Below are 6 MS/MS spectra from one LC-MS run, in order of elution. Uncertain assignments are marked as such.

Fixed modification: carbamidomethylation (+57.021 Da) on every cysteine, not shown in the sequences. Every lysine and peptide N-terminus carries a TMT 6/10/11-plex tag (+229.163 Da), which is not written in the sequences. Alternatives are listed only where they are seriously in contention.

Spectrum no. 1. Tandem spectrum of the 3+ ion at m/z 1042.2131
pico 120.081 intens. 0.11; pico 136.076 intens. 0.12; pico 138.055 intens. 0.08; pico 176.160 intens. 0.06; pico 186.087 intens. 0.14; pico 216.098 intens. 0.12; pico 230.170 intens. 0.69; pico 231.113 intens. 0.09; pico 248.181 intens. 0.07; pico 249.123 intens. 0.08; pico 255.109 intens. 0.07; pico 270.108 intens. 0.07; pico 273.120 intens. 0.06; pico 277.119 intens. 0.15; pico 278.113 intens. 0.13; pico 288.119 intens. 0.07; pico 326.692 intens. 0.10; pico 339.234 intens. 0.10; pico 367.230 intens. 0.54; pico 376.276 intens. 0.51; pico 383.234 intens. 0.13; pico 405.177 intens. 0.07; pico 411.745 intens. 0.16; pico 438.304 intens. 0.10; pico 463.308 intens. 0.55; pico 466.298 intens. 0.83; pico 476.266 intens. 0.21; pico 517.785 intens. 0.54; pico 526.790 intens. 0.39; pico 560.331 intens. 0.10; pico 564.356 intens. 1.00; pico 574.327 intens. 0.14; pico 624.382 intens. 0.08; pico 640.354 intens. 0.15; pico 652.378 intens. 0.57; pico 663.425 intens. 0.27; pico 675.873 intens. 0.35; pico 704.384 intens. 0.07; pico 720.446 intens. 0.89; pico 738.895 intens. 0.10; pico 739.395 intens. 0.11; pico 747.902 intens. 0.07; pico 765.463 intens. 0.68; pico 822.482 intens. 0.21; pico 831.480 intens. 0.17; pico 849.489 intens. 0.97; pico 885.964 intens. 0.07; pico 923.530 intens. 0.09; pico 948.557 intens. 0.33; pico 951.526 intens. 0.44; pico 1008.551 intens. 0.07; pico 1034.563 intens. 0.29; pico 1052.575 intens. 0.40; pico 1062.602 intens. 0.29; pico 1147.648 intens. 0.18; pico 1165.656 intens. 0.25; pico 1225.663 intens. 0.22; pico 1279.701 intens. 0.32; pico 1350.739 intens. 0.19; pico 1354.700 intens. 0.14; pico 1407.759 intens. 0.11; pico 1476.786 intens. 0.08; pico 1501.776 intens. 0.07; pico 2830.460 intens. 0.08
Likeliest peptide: HVWLGETINAGSQFEYNVEGVTSK isolated at M+1
Confidence: 0.98
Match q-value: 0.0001; Neutral mass: 3123.617 Da (M+1 peak); Order not shown by the fragments: none
Marked peaks: y3 (564.356), y6 (849.489), y5 (720.446), b2 (466.298), cleaved tag (230.170), b4 (765.463), b3 (652.378), y2 (463.308), b7-H2O++ (517.785), b1 (367.230), y1 (376.276), b6 (951.526), b7 (1052.575), b7++ (526.790), b10++ (675.873), y7 (948.557), b9 (1279.701), b7-H2O (1034.563), y8 (1062.602), y4 (663.425), b8 (1165.656), y9 (1225.663), b5 (822.482), b6++ (476.266), b10 (1350.739), b8-H2O (1147.648), y6-H2O (831.480), b5++ (411.745), internal FE (277.119), b9++ (640.354), b8-H2O++ (574.327), internal NA (186.087), y10 (1354.700), b4++ (383.234), internal YN (278.113), immonium Y (136.076), internal SQ (216.098), immonium F (120.081), b11 (1407.759), b12-H2O++ M+1 (739.395), a2 (438.304), a1 (339.234), b12-H2O++ (738.895), b3++ (326.692), a6 (923.530), internal FE-CO (249.123), a3 (624.382), b12-H2O (1476.786), y11 (1501.776), internal QFE (405.177), b12++ (747.902), b11++ (704.384), internal GET (288.119), internal GET-H2O (270.108), internal GSQ-H2O (255.109), internal GSQ (273.120)

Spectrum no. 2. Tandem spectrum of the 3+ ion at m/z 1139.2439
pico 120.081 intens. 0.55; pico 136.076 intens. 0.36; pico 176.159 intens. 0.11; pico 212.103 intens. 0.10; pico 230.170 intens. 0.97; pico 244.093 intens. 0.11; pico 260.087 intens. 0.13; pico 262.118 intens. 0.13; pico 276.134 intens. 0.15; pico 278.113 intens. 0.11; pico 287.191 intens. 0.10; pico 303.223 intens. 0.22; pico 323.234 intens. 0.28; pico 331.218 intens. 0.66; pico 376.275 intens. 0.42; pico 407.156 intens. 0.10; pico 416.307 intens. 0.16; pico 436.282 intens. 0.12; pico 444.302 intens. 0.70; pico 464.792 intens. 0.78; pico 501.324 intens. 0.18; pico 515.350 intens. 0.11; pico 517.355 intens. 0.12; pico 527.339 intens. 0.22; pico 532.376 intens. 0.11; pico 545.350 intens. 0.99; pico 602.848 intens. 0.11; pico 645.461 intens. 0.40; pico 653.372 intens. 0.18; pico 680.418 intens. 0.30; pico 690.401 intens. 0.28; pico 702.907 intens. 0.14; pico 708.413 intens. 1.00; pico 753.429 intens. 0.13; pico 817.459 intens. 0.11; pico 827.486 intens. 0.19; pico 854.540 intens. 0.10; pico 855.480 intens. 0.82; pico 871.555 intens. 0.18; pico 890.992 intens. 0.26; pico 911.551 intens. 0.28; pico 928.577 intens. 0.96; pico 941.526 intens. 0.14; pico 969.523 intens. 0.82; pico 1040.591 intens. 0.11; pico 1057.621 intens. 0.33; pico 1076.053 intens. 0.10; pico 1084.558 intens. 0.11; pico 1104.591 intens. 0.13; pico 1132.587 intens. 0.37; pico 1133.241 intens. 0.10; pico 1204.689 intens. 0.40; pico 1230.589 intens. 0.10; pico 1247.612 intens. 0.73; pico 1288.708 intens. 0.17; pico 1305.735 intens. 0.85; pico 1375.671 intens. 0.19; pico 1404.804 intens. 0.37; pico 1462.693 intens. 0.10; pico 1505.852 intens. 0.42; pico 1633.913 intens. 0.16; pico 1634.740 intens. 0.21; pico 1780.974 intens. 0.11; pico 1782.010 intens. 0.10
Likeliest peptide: TLTYFNYDQSGDFQTVTFEGPEIRK isolated at M+1
Confidence: 0.99
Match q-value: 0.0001; Neutral mass: 3414.710 Da (M+1 peak); Order not shown by the fragments: G11-D12, P21-E22
Marked peaks: b4 (708.413), b3 (545.350), cleaved tag (230.170), y6 (928.577), y9 (1305.735), b6 (969.523), b5 (855.480), y6++ (464.792), b8 (1247.612), b2 (444.302), b1 (331.218), immonium F (120.081), y1 (376.275), y11 (1505.852), y8 (1204.689), y3 (645.461), b7 (1132.587), y10 (1404.804), immonium Y (136.076), y7 (1057.621), a4 (680.418), y3++ (323.234), b4-H2O (690.401), y6-NH3 (911.551), y13++ (890.992), b3-H2O (527.339), a1 (303.223), b12 (1634.740), b9 (1375.671), a5 (827.486), y9++ (653.372), y5 (871.555), y9-NH3 (1288.708), y12 (1633.913), a2 (416.307), internal FQ (276.134), y10++ (702.907), a6 (941.526), internal FN (262.118), y11++ (753.429), internal SGD (260.087), a7 (1104.591), y5++ (436.282), a3 (517.355), y7-NH3 (1040.591), y2-NH3 (515.350), internal DQ (244.093), y17++ (1084.558), y13 (1780.974), internal NY (278.113), y12++ (817.459), y8++ (602.848), y2 (532.376), b10 (1462.693), precursor-NH3+++ (1133.241), y17-NH3++ (1076.053), internal YDQ (407.156), b8-NH3 (1230.589)

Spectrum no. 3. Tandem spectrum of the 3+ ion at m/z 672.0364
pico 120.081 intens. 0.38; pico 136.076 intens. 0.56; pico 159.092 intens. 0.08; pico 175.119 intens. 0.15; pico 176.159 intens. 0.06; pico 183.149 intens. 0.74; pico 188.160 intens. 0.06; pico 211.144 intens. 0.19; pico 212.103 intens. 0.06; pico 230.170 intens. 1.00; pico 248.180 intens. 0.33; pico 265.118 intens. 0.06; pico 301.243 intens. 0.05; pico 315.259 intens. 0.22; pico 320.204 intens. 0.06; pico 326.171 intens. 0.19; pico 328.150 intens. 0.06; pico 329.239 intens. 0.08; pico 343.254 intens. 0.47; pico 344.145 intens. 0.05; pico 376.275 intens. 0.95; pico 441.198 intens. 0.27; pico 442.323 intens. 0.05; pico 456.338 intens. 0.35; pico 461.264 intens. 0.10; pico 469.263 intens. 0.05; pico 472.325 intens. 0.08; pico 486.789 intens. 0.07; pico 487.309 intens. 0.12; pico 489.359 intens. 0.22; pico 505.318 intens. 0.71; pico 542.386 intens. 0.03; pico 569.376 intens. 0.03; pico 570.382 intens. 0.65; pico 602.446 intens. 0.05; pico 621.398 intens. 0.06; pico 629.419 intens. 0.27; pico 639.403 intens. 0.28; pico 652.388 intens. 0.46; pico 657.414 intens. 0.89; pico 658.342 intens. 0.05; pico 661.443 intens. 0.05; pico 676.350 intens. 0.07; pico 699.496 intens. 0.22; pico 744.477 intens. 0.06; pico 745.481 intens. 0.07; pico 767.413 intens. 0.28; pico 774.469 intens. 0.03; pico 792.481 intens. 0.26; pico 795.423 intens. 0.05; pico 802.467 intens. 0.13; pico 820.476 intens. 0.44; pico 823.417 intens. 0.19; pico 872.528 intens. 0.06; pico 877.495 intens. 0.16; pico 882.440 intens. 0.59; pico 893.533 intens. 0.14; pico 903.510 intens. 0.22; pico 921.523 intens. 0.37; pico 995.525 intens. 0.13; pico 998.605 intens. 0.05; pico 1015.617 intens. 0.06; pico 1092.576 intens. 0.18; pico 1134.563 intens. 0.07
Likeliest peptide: ILNSYTPIDDFEK isolated at M+1
Confidence: 0.99
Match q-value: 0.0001; Neutral mass: 2013.087 Da (M+1 peak); Order not shown by the fragments: none
Marked peaks: cleaved tag (230.170), y1 (376.275), b4 (657.414), internal PI-CO (183.149), y2 (505.318), b3 (570.382), y5 (882.440), immonium Y (136.076), b1 (343.254), y3 (652.388), b5 (820.476), immonium F (120.081), b6 (921.523), b2 (456.338), y4 (767.413), b4-H2O (639.403), a4 (629.419), internal PIDD (441.198), a5 (792.481), a1 (315.259), b6-H2O (903.510), internal PI (211.144), internal PID (326.171), y7 (1092.576), a6 (893.533), b5-H2O (802.467), y6 (995.525), y2-H2O (487.309), internal YT (265.118), internal IDD (344.145), a3 (542.386)

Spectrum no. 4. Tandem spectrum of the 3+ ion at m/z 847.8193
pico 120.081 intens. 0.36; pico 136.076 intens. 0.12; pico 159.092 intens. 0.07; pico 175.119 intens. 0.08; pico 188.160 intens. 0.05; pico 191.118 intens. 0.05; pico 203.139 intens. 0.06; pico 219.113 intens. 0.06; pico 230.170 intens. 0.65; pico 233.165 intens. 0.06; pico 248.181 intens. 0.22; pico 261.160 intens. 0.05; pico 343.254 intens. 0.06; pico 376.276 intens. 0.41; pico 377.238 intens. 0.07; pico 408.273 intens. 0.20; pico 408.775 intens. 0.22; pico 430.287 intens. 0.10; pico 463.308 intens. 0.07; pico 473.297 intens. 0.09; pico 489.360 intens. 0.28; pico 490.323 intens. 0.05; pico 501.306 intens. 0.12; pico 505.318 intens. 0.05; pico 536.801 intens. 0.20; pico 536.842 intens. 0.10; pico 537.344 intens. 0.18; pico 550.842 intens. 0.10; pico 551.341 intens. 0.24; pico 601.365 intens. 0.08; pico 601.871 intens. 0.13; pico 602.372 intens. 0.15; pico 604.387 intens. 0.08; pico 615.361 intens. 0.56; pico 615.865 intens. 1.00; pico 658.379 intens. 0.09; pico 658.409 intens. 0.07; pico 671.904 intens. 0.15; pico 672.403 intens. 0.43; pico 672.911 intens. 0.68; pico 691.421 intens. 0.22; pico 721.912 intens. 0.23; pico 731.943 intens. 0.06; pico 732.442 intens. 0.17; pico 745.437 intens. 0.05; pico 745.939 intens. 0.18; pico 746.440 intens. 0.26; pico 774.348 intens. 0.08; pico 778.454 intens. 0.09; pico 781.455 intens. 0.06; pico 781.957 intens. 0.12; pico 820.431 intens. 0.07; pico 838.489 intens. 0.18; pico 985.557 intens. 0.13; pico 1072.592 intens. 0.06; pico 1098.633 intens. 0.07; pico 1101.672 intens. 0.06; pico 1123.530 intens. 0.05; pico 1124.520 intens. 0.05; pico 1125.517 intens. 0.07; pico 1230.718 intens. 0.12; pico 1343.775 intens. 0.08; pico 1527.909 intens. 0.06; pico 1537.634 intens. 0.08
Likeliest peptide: TVLRGNSDGTLVLFFSDLK isolated at M+1
Confidence: 0.99
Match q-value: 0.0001; Neutral mass: 2540.436 Da (M+1 peak); Order not shown by the fragments: T1-V2, L3-D8, G9-V12
Marked peaks: cleaved tag (230.170), y1 (376.276), immonium F (120.081), y2 (489.360), b12++ (721.912), y4 (691.421), b8++ (536.801), y5 (838.489), y6 (985.557), b2 (430.287), b13++ (778.454), y3 (604.387), y7 (1098.633), b8 (1072.592)

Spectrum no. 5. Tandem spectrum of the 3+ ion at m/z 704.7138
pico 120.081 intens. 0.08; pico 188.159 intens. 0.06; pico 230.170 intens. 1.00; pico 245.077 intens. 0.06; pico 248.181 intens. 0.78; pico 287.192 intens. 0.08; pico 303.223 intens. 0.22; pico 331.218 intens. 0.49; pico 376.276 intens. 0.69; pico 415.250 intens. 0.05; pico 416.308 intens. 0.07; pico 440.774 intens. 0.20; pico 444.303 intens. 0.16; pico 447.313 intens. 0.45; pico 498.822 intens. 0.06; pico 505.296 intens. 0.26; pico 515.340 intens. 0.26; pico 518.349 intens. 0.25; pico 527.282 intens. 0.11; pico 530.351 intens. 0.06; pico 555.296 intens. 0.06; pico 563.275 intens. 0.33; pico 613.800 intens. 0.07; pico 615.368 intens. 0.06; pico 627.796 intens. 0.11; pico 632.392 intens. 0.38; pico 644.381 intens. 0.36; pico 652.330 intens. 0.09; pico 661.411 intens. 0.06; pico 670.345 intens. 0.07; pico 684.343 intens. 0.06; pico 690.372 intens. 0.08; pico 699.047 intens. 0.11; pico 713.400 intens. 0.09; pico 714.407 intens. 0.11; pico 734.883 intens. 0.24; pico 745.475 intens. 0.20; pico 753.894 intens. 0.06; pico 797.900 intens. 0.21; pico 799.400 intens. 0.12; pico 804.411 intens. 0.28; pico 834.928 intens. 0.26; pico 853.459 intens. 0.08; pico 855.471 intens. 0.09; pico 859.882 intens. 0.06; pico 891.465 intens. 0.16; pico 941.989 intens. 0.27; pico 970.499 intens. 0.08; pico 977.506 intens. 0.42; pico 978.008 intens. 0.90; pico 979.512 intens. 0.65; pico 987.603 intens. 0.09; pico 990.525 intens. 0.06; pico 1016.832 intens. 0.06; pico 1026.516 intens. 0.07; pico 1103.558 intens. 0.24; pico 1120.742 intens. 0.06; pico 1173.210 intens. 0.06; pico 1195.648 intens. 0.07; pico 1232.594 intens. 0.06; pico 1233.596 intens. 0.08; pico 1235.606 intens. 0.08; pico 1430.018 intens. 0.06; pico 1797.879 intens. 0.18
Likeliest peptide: none found
Neutral mass: 2111.120 Da

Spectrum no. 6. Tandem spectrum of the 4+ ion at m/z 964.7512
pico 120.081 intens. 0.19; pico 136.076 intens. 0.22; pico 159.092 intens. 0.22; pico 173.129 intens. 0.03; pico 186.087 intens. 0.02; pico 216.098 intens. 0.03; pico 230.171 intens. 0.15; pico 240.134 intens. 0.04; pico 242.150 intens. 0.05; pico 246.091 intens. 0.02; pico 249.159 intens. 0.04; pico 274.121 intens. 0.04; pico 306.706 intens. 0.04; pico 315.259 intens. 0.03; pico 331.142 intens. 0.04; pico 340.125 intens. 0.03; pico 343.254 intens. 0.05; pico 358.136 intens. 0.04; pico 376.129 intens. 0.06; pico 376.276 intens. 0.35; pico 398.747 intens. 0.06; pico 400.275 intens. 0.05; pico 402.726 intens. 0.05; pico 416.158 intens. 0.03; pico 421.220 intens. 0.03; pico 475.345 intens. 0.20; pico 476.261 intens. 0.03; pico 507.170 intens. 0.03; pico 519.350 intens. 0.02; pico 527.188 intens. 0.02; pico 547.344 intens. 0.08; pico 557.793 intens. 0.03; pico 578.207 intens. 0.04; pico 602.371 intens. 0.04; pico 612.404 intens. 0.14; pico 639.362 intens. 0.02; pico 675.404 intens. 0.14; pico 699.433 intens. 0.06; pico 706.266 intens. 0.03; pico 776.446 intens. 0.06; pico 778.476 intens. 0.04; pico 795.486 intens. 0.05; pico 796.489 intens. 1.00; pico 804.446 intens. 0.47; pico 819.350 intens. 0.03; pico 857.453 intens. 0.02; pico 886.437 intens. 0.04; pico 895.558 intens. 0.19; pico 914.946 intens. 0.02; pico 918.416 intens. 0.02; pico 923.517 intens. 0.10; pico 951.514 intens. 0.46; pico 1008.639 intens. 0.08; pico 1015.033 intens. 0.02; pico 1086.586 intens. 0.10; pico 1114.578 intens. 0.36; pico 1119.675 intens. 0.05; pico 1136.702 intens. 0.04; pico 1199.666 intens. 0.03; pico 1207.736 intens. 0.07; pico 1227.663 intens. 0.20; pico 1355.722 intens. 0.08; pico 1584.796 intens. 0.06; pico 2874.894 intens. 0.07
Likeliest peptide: LGFQEFYIQGGDWGSLICTNMAQLVPSHVK isolated at M+2
Confidence: 0.99
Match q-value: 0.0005; Neutral mass: 3854.976 Da (M+2 peak); Order not shown by the fragments: G10-D12, W13-I17, C18-M21
Marked peaks: y5 (796.489), b5 (804.446), b6 (951.514), b7 (1114.578), y1 (376.276), immonium Y (136.076), immonium W (159.092), b8 (1227.663), y2 (475.345), immonium F (120.081), y6 (895.558), cleaved tag (230.171), b4 (675.404), y3 (612.404), a7 (1086.586), a6 (923.517), b9 (1355.722), y7 (1008.639), b3 (547.344), y9 (1207.736), b12 (1584.796), a5 (776.446), internal CTN (376.129), y5++ (398.747), y4 (699.433), y8-NH3 (1119.675), internal IQ (242.150), b2 (400.275), b1 (343.254), internal QGGD (358.136), y5-H2O (778.476), internal WGS (331.142), y3++ (306.706), y8 (1136.702), internal IC (274.121), internal VPSH (421.220), internal CTNM (507.170), a1 (315.259), internal GGDW (416.158), a8 (1199.666), internal TN (216.098), internal NM (246.091), a3 (519.350), y13++ (857.453), internal QG (186.087)

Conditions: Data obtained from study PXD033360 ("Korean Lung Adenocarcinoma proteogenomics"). The analysed material came from Homo sapiens. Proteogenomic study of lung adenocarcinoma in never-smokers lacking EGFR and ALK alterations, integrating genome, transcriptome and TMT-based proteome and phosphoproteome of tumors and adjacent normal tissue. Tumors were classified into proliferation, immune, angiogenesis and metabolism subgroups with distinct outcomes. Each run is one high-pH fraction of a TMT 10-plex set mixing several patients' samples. Conditions of this sample: material: lung tissue; clinical group: never-smoker lung adenocarcinoma without EGFR or ALK alteration; extract: tryptic peptides, high-pH reversed-phase fraction, global proteome; fraction: 22. The proteins underwent trypsin digestion. Instrument used: Q Exactive. Fragmentation used: HCD.